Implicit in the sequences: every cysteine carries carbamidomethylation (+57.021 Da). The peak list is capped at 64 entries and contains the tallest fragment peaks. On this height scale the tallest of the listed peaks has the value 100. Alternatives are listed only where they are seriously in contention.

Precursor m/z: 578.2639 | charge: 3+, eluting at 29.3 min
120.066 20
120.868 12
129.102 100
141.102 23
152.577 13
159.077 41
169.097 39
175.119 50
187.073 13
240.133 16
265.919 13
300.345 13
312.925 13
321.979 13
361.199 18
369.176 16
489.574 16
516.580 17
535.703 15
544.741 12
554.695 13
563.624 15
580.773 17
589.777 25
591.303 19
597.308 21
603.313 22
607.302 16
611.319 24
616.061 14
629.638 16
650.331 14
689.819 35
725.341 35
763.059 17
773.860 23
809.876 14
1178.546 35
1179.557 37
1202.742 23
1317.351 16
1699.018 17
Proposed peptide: DAPAAEPTMKRDQDST
Assignment confidence: good
Mods: none; Molecular formula: C69H113N21O29S; Calculated monoisotopic mass: 1731.7734 Da; Mass error: -2.0 ppm; Share of listed intensity explained: 33%; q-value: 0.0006; Taxon: Trichoplusia ni
Fragment assignments:
120.066 20 y1
120.868 12 n/a
129.102 100 n/a
141.102 23 n/a
152.577 13 n/a
159.077 41 a2
169.097 39 n/a
175.119 50 n/a
187.073 13 b2
240.133 16 int(APA)
265.919 13 n/a
300.345 13 n/a
312.925 13 n/a
321.979 13 n/a
361.199 18 n/a
369.176 16 int(PAAE)
489.574 16 n/a
516.580 17 n/a
535.703 15 n/a
544.741 12 n/a
554.695 13 n/a
563.624 15 n/a
580.773 17 y10-18^2
589.777 25 y10^2
591.303 19 n/a
597.308 21 n/a
603.313 22 n/a
607.302 16 n/a
611.319 24 n/a
616.061 14 n/a
629.638 16 n/a
650.331 14 n/a
689.819 35 y12^2
725.341 35 y13^2
763.059 17 n/a
773.860 23 y14^2
809.876 14 n/a
1178.546 35 y10
1179.557 37 y10 iso1
1202.742 23 n/a
1317.351 16 n/a
1699.018 17 n/a

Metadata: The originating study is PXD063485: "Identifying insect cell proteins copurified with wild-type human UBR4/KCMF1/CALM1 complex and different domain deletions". organism=Trichoplusia ni. Recorded for this sample: strain: High Five cells; material: purified recombinant human UBR4/KCMF1/CALM1 complex with copurified insect proteins; extract: HisTrap affinity and size-exclusion purification. The enzyme used for digestion was Asp-N. Note that the data were acquired on Orbitrap Exploris 480 with HCD fragmentation.